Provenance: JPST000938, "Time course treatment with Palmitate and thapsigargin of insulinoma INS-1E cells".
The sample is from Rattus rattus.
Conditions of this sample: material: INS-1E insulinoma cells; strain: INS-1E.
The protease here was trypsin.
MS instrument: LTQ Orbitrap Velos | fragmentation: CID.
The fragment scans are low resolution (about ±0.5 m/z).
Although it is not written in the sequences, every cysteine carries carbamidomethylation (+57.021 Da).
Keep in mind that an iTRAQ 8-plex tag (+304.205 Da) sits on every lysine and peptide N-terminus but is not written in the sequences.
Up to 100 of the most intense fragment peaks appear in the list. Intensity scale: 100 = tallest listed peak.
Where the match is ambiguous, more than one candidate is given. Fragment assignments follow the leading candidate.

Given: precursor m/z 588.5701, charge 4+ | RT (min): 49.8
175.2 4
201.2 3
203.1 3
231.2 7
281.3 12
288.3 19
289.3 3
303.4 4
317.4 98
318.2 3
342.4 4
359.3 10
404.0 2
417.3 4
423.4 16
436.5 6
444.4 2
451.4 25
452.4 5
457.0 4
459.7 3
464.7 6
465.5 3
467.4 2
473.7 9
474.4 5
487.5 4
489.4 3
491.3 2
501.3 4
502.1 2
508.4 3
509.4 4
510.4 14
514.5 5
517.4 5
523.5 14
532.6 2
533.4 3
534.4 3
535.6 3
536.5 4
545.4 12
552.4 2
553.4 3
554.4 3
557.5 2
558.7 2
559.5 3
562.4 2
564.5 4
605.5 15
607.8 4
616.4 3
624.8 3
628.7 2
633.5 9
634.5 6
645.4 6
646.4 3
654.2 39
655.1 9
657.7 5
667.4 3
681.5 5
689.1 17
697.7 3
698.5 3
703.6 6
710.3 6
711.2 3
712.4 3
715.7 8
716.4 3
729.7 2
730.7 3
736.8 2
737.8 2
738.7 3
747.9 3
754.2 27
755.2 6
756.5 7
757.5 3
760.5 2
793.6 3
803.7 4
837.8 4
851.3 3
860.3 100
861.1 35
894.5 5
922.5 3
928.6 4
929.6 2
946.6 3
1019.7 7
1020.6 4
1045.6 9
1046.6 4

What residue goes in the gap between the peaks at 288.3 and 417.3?
The residue mass of glutamate (E) is 129.0, which matches the gap of 129.0.

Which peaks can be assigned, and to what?
* 175.2 = y1
* 288.3 = y2
* 417.3 = y3
* 756.5 = y6
* 654.2 = y11^2
* 754.2 = y13^2
* 860.3 = y15^2
* 633.5 = b3
* 317.4 = b3^2
* 423.4 = b5^2
* 946.6 = b6
* 473.7 = b6^2
* 1045.6 = b7
* 523.5 = b7^2
* 689.1 = b16^3
* 605.5 = y10^2 or a3
* 757.5 = y6 iso1
* 1046.6 = b7 iso1

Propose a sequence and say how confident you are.
RGDPDTVPPAERPLEELR
Confidence: firm
Alternative assignments: none close

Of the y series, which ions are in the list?
y1, y2, y3, y6, y11, y13 and y15.

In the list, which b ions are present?
b3, b5, b6, b7 and b16.